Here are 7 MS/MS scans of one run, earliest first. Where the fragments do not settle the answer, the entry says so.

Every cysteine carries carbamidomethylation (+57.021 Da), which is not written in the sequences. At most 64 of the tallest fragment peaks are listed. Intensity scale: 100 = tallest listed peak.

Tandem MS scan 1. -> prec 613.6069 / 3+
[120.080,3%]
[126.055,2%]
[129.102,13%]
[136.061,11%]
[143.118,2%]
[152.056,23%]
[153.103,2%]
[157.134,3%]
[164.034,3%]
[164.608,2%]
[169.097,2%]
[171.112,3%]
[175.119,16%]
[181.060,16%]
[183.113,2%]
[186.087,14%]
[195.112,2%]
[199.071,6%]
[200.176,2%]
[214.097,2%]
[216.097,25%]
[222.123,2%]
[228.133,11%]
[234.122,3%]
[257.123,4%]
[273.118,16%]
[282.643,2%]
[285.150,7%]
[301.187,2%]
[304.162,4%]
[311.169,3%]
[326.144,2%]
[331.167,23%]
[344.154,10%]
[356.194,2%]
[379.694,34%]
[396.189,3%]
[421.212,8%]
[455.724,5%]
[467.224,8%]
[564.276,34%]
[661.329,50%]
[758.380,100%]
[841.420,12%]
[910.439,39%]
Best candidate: SQGAVANANST[+79.9663]PPPYER, fairly confident, 95%
Mass error: -0.4 ppm
Protein match: RNA-binding protein 14 (RBM14, Q96PK6)
Protein's organism: Homo sapiens
Neutral mass: 1837.799 Da
Cleavage: one end was not made by the enzyme
Annotation: 143.118 int AV-CO | 171.112 int AV | 175.119 y1 | 186.087 int QG | 195.112 int PP | 199.071 b2-NH3 | 216.097 b2 | 228.133 int GAV | 257.123 int QGA | 273.118 b3 | 282.643 y4²⁺ | 304.162 y2 | 326.144 b4-H2O | 331.167 y5²⁺ | 344.154 b4 | 356.194 int QGAV | 379.694 y6²⁺ | 421.212 y7-H3PO4²⁺ | 467.224 y3 | 564.276 y4 | 661.329 y5 | 758.380 y6 | 841.420 y7-H3PO4

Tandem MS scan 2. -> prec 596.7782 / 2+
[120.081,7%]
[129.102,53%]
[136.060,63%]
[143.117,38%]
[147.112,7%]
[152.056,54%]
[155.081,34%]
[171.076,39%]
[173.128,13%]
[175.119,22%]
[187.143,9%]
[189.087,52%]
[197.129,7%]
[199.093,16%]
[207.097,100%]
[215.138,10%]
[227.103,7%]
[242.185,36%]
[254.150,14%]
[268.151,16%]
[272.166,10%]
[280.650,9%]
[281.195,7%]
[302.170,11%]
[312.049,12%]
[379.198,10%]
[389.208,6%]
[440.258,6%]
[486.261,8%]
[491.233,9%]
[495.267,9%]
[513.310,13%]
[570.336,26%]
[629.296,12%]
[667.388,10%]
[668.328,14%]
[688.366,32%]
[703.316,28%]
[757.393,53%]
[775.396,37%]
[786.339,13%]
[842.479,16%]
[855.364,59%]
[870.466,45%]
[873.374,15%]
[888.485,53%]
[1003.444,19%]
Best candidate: KLS[+79.9663]FTESLTS, leaning, 70% or KLSFT[+79.9663]ESLTS, doubtful, 25%
Localization is not certain.
Protein match: Nuclear factor NF-kappa-B p105 subunit (NFKB1, P19838)
Protein's organism: Homo sapiens
Neutral mass: 1191.542 Da
Annotation for the leading candidate: 120.081 immonium F | 189.087 y2-H2O | 207.097 y2 | 242.185 b2 | 302.170 y3-H2O | 389.208 y4-H2O | 495.267 b9-H3PO4²⁺ | 688.366 b6-H3PO4 | 775.396 b7-H3PO4 | 786.339 b6 | 855.364 b7-H2O | 873.374 b7 | 888.485 b8-H3PO4

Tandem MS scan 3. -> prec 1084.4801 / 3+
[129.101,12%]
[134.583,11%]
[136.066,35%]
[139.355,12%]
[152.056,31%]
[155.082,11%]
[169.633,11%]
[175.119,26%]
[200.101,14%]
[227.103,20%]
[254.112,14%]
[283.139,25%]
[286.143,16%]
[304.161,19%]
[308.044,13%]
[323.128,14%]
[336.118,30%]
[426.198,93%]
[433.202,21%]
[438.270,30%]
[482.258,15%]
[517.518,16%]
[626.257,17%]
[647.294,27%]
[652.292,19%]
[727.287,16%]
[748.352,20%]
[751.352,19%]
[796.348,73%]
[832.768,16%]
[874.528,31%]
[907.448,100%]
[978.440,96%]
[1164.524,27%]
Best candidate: PGAAEPEVGVPSSLSPSS[+79.9663]PSSSWTETDVEER, doubtful, 25% or PGAAEPEVGVPSSLS[+79.9663]PSSPSSSWTETDVEER, doubtful, 25% or PGAAEPEVGVPSSLSPSSPS[+79.9663]SSWTETDVEER, doubtful, 10% or PGAAEPEVGVPSSLSPSSPSS[+79.9663]SWTETDVEER, doubtful, 10%
Localization is not certain.
Neutral mass: 3250.418 Da
Annotation for the leading candidate: 155.082 b2 | 175.119 y1 | 200.101 int GAA | 227.103 int EP | 304.161 y2 | 426.198 b5 | 433.202 y3 | 482.258 int PEVGV | 647.294 y5 | 652.292 b7 | 748.352 y6 | 751.352 b8 | 796.348 y14-H3PO4²⁺ | 907.448 b10 | 978.440 y8 | 1164.524 y9

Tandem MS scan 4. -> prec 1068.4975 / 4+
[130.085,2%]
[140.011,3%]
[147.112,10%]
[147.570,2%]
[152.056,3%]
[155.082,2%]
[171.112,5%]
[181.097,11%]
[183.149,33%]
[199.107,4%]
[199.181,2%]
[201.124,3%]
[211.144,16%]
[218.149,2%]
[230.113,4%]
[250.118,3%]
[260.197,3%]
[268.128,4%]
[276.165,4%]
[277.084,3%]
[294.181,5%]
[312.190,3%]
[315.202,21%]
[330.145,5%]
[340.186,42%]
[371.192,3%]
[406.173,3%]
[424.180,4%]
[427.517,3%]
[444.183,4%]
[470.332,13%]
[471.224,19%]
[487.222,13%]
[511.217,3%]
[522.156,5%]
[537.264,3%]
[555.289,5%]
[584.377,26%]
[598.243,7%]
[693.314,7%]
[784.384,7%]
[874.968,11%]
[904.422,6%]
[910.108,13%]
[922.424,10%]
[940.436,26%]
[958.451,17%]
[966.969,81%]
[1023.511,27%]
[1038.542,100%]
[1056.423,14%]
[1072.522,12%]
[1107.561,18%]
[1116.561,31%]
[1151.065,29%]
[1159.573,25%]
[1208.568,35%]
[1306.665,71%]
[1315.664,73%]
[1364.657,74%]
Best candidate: SSS[+79.9663]PTSSLTQPIEM[+15.9949]PTLSSS[+79.9663]PTEERPTVGPGQQDNPLLK at M+1, doubtful, 25% or SS[+79.9663]SPTSSLTQPIEM[+15.9949]PTLSSS[+79.9663]PTEERPTVGPGQQDNPLLK at M+1, doubtful, 5%
Localization is not certain.
Neutral mass: 4269.961 Da (M+1 peak)
Annotation for the leading candidate: 130.085 y1-NH3 | 147.112 y1 | 260.197 y2 | 294.181 int PTL-H2O | 312.190 int PTL | 340.186 int PIE | 470.332 y4 | 487.222 int PIEM[+15.9949] | 522.156 b5-H2O | 584.377 y5 | 874.968 y16²⁺ | 910.108 y25³⁺ | 958.451 b10-H3PO4 | 1038.542 y19²⁺ | 1056.423 b10 | 1116.561 y21-H3PO4²⁺ | 1315.664 y25-H3PO4²⁺ | 1364.657 y25²⁺

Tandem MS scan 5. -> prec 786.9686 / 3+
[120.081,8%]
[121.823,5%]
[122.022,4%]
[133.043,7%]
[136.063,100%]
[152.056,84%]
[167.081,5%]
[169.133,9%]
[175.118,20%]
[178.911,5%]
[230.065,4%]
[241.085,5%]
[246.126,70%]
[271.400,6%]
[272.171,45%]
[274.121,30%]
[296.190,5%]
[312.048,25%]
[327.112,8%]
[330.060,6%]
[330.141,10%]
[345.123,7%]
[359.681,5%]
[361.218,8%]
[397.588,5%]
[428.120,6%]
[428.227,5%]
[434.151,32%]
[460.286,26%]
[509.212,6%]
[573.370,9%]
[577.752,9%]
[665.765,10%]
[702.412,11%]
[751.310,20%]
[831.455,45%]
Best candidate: CICPSLPYS[+79.9663]PVSS[+79.9663]PQSS[+79.9663]PR, doubtful, 25% or CICPSLPYSPVS[+79.9663]S[+79.9663]PQSS[+79.9663]PR, doubtful, 20% or CICPSLPYS[+79.9663]PVS[+79.9663]SPQSS[+79.9663]PR, doubtful, 10% or CICPS[+79.9663]LPYSPVSS[+79.9663]PQSS[+79.9663]PR, doubtful, 10%
Localization is not certain.
Neutral mass: 2357.884 Da
Annotation for the leading candidate: 133.043 a1 | 175.118 y1 | 246.126 a2 | 272.171 y2 | 274.121 b2 | 327.112 int CPS-H2O | 345.123 int CPS | 428.120 int PYS[+79.9663] | 428.227 y4-H3PO4 | 434.151 b3 | 751.310 y6

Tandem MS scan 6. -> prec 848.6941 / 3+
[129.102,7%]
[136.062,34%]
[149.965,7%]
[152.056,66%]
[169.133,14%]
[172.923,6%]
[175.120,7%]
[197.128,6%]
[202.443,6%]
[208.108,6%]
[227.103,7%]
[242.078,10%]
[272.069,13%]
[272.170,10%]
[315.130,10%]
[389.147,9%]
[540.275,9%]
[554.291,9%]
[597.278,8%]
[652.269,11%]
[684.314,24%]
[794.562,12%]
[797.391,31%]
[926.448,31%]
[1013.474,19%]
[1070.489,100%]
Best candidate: N[+0.9840]GS[+79.9663]LQS[+79.9663]LSVGSSPVGSEISMQYR, fairly confident, 85%
Mass error: -1.9 ppm
Protein match: Protein AF-10 (MLLT10, P55197)
Protein's organism: Homo sapiens
Neutral mass: 2543.060 Da
Annotation: 169.133 int PV-CO | 175.120 y1 | 197.128 int PV | 242.078 b3-H3PO4 | 597.278 y4 | 684.314 y5 | 797.391 y6 | 926.448 y7 | 1013.474 y8 | 1070.489 y9

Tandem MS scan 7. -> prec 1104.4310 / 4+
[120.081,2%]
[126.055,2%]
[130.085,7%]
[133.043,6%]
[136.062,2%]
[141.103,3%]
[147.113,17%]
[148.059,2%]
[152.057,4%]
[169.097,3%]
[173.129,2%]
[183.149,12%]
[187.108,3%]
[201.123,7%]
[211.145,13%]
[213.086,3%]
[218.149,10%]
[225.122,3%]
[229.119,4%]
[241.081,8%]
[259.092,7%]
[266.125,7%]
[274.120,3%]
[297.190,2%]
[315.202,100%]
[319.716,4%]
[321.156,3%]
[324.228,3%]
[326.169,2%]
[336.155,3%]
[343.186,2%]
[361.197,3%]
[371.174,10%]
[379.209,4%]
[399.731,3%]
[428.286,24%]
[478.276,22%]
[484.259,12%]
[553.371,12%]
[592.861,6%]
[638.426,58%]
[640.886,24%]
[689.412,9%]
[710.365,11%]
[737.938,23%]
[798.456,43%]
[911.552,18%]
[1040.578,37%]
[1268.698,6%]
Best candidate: HQIVTMS[+79.9663]NDVS[+79.9663]EEES[+79.9663]EEEEEDSDEEEVELCPILPAK, doubtful, 20% or HQIVTMS[+79.9663]NDVS[+79.9663]EEESEEEEEDS[+79.9663]DEEEVELCPILPAK, doubtful, 20% or HQIVTMS[+79.9663]NDVSEEES[+79.9663]EEEEEDS[+79.9663]DEEEVELCPILPAK, doubtful, 20% or HQIVTMSNDVS[+79.9663]EEES[+79.9663]EEEEEDS[+79.9663]DEEEVELCPILPAK, doubtful, 15%
Localization is not certain.
Neutral mass: 4413.695 Da
Annotation for the leading candidate: 130.085 y1-NH3 | 133.043 immonium C(cam) | 141.103 int PA-CO | 147.113 y1 | 169.097 int PA | 183.149 int PI-CO | 201.123 y2-NH3 | 211.145 int PI | 218.149 y2 | 229.119 int EV | 241.081 int EE-H2O | 259.092 int EE | 266.125 b2 | 274.120 int LC | 297.190 y3-H2O | 315.202 y3 | 319.716 y6²⁺ | 324.228 int PIL | 361.197 b3-H2O | 371.174 int LCP | 379.209 b3 | 399.731 y7²⁺ | 428.286 y4 | 478.276 b4 | 484.259 int LCPI | 638.426 y6 | 710.365 b6 | 798.456 y7 | 1040.578 y9 | 1268.698 y11

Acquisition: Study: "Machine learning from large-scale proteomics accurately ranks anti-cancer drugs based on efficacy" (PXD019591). Species of origin: Homo sapiens. Experimental condition: material: cancer cell line. The peptides come from proteins digested with trypsin. MS used: Q Exactive Plus.